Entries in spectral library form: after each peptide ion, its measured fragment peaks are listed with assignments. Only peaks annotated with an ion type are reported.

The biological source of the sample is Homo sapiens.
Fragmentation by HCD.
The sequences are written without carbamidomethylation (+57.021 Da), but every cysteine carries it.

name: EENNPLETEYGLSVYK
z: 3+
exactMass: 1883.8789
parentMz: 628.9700
ms2:
  - mass: 129.103
    I: 154
    ion: "y1-H2O"
  - mass: 130.086
    I: 46
    ion: "y1-NH3"
  - mass: 136.076
    I: 449
    ion: "Y immonium"
  - mass: 147.113
    I: 111
    ion: "y1"
  - mass: 229.093
    I: 63
    ion: "internal NN"
  - mass: 231.097
    I: 177
    ion: "a2"
  - mass: 241.082
    I: 66
    ion: "b2-H2O"
  - mass: 310.177
    I: 171
    ion: "y2"
  - mass: 340.188
    I: 107
    ion: "internal PLE"
  - mass: 355.125
    I: 70
    ion: "b3-H2O"
  - mass: 409.248
    I: 58
    ion: "y3"
  - mass: 415.227
    I: 137
    ion: "y7++"
  - mass: 469.168
    I: 169
    ion: "b4-H2O"
  - mass: 487.179
    I: 282
    ion: "b4"
  - mass: 496.277
    I: 287
    ion: "y4"
  - mass: 566.221
    I: 95
    ion: "b5-H2O"
  - mass: 567.207
    I: 127
    ion: "b5-NH3"
  - mass: 584.231
    I: 240
    ion: "b5"
  - mass: 609.361
    I: 130
    ion: "y5"
  - mass: 666.384
    I: 746
    ion: "y6"
  - mass: 679.302
    I: 81
    ion: "b6-H2O"
  - mass: 680.285
    I: 87
    ion: "b6-NH3"
  - mass: 690.857
    I: 265
    ion: "y12-H2O++"
  - mass: 697.313
    I: 138
    ion: "b6"
  - mass: 699.865
    I: 63
    ion: "y12++"
  - mass: 808.347
    I: 58
    ion: "b7-H2O"
  - mass: 826.357
    I: 163
    ion: "b7"
  - mass: 829.446
    I: 1000
    ion: "y7"
  - mass: 958.490
    I: 214
    ion: "y8"
  - mass: 1038.442
    I: 48
    ion: "b9-H2O"
  - mass: 1056.456
    I: 81
    ion: "b9"
  - mass: 1059.537
    I: 312
    ion: "y9"
  - mass: 1170.565
    I: 75
    ion: "y10-H2O"
  - mass: 1188.581
    I: 307
    ion: "y10"
Posterior probability: 99%

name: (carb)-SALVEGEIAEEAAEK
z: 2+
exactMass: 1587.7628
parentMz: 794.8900
ms2:
  - mass: 129.103
    I: 345
    ion: "y1-H2O"
  - mass: 130.086
    I: 59
    ion: "y1-NH3"
  - mass: 147.113
    I: 148
    ion: "y1"
  - mass: 184.072
    I: 623
    ion: "b2-H2O"
  - mass: 201.124
    I: 66
    ion: "internal VE-CO"
  - mass: 202.082
    I: 387
    ion: "b2"
  - mass: 229.117
    I: 53
    ion: "internal VE"
  - mass: 258.145
    I: 90
    ion: "y2-H2O"
  - mass: 259.090
    I: 41
    ion: "internal EE"
  - mass: 276.155
    I: 56
    ion: "y2"
  - mass: 287.169
    I: 296
    ion: "a3"
  - mass: 315.166
    I: 1000
    ion: "b3"
  - mass: 330.130
    I: 65
    ion: "internal AEE"
  - mass: 347.193
    I: 203
    ion: "y3"
  - mass: 414.236
    I: 296
    ion: "b4"
  - mass: 418.230
    I: 149
    ion: "y4"
  - mass: 676.313
    I: 51
    ion: "y6"
  - mass: 747.353
    I: 175
    ion: "y7"
  - mass: 860.440
    I: 149
    ion: "y8"
  - mass: 1046.503
    I: 207
    ion: "y10"
  - mass: 1175.544
    I: 195
    ion: "y11"
Posterior probability: 99%

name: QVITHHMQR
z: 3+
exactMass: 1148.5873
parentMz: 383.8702
ms2:
  - mass: 110.072
    I: 591
    ion: "H immonium"
  - mass: 175.119
    I: 194
    ion: "y1"
  - mass: 200.140
    I: 38
    ion: "a2"
  - mass: 210.124
    I: 142
    ion: "b2-H2O"
  - mass: 221.103
    I: 34
    ion: "internal TH-H2O"
  - mass: 239.115
    I: 274
    ion: "internal TH"
  - mass: 260.107
    I: 63
    ion: "internal MQ"
  - mass: 269.106
    I: 61
    ion: "internal HM"
  - mass: 286.143
    I: 389
    ion: "y4++"
  - mass: 303.178
    I: 75
    ion: "y2"
  - mass: 354.672
    I: 425
    ion: "y5++"
  - mass: 376.176
    I: 46
    ion: "internal THH"
  - mass: 377.869
    I: 261
    ion: "precursor-H2O+++"
  - mass: 378.198
    I: 172
    ion: "precursor-NH3+++"
  - mass: 405.195
    I: 417
    ion: "y6++"
  - mass: 434.218
    I: 631
    ion: "y3"
  - mass: 461.739
    I: 136
    ion: "y7++"
  - mass: 571.278
    I: 1000
    ion: "y4"
  - mass: 708.340
    I: 64
    ion: "y5"
Posterior probability: 99%

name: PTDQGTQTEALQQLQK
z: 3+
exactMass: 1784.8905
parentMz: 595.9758
ms2:
  - mass: 129.103
    I: 652
    ion: "y1-H2O"
  - mass: 130.087
    I: 321
    ion: "y1-NH3"
  - mass: 147.114
    I: 589
    ion: "y1"
  - mass: 199.109
    I: 177
    ion: "b2"
  - mass: 258.147
    I: 275
    ion: "y2-NH3"
  - mass: 275.173
    I: 289
    ion: "y2"
  - mass: 313.189
    I: 223
    ion: "internal ALQ"
  - mass: 314.136
    I: 241
    ion: "b3"
  - mass: 370.212
    I: 174
    ion: "internal LQQ"
  - mass: 388.258
    I: 257
    ion: "y3"
  - mass: 415.193
    I: 265
    ion: "internal QGTQ"
  - mass: 442.197
    I: 271
    ion: "b4"
  - mass: 499.215
    I: 175
    ion: "b5"
  - mass: 499.294
    I: 170
    ion: "y4-NH3"
  - mass: 516.318
    I: 319
    ion: "y4"
  - mass: 582.256
    I: 415
    ion: "b6-H2O"
  - mass: 600.264
    I: 221
    ion: "b6"
  - mass: 644.378
    I: 660
    ion: "y5"
  - mass: 728.326
    I: 387
    ion: "b7"
  - mass: 757.461
    I: 567
    ion: "y6"
  - mass: 811.363
    I: 200
    ion: "b8-H2O"
  - mass: 828.497
    I: 1000
    ion: "y7"
  - mass: 957.542
    I: 252
    ion: "y8"
  - mass: 1029.455
    I: 177
    ion: "b10"
  - mass: 1058.591
    I: 242
    ion: "y9"
Posterior probability: 99%